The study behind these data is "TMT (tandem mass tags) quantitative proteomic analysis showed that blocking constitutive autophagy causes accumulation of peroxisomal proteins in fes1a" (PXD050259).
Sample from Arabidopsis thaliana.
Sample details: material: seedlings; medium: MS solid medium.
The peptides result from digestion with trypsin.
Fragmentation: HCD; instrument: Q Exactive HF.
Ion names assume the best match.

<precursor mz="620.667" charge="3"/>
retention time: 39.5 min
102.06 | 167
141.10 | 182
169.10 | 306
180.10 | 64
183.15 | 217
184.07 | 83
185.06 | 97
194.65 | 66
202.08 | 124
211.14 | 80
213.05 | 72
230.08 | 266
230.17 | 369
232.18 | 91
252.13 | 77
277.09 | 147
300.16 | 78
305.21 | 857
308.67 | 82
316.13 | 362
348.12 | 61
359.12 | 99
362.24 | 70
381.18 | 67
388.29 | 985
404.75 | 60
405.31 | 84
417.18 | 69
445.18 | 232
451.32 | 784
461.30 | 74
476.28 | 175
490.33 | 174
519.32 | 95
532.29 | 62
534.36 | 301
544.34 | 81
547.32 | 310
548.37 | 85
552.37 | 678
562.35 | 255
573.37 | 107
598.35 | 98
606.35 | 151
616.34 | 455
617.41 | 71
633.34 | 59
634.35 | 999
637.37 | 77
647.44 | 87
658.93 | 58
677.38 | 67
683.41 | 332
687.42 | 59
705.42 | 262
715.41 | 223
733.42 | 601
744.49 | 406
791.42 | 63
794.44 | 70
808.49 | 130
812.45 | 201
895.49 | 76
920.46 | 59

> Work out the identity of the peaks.
y1 = 451.32, y2 = 552.37, y3 = 683.41, y4 = 812.45, b1 = 362.24, b2 = 476.28, b3 = 547.32, b4 = 634.35, b5 = 733.42, y2-H2O = 534.36, y4-H2O = 794.44, y5-CH4SO = 895.49, b4-H2O = 616.34, b5-H2O = 715.41, a3 = 519.32, a4 = 606.35, a5 = 705.42, PAM(ox) internal = 316.13, AM(ox)E internal = 348.12, PAM(ox)E internal = 445.18, imm. E = 102.06, tag ion = 305.21

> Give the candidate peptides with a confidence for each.
(tmtpro)-GNASVPAM(ox)EMTK(tmtpro) - 0.99

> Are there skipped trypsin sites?
Missed sites: 0.

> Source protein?
5-methyltetrahydropteroyltriglutamate--homocysteine methyltransferase 1 (MS1, O50008), residues 100 to 111 (shared; other genes: 7).

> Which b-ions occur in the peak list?
b1, b2, b3, b4 and b5.

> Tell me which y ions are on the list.
y1, y2, y3 and y4.